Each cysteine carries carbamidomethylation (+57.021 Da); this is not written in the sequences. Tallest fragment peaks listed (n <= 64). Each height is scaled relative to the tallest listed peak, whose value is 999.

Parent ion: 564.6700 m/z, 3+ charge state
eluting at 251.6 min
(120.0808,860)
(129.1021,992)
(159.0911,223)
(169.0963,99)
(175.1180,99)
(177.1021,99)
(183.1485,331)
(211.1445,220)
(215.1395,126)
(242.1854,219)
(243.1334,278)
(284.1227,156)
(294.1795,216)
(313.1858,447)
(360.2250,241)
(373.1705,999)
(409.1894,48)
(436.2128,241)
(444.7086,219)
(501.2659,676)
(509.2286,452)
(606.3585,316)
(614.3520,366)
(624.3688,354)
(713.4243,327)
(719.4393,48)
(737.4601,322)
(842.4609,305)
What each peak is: 373.1705 y4 | 501.2659 y5 | 614.3520 y6 | 713.4243 y7 | 842.4609 y8 | 313.1858 b3 | 624.3688 b6 | 737.4601 b7 | 606.3585 b6-H2O | 719.4393 b7-H2O | 169.0963 internal PA | 183.1485 internal LP-CO | 211.1445 internal LP | 215.1395 internal IT | 242.1854 internal LK | 243.1334 internal LE | 284.1227 internal PAD
Top hit: QALPITLLEVLKPADA (confidence 99%)
Mods: none; Calculated mass: 1690.9869 Da; Precursor error: +0.7 ppm; Share of listed intensity explained: 60%; Bonds covered: 8 of 15; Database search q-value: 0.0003; Source protein: Precorrin-6Y C(5,15)-methyltransferase (cobL, Q88DJ5); Protein positions: 388-403

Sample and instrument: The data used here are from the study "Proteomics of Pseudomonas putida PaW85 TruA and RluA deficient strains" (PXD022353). The sample was prepared from Pseudomonas putida KT2440. The sample: strain: PaW85 (KT2440 isogenic); material: whole cells; genotype: rluA deletion; medium: M9 glucose + casamino acids; time: mid-log phase. The peptides result from digestion with trypsin. Data acquired on LTQ Orbitrap XL.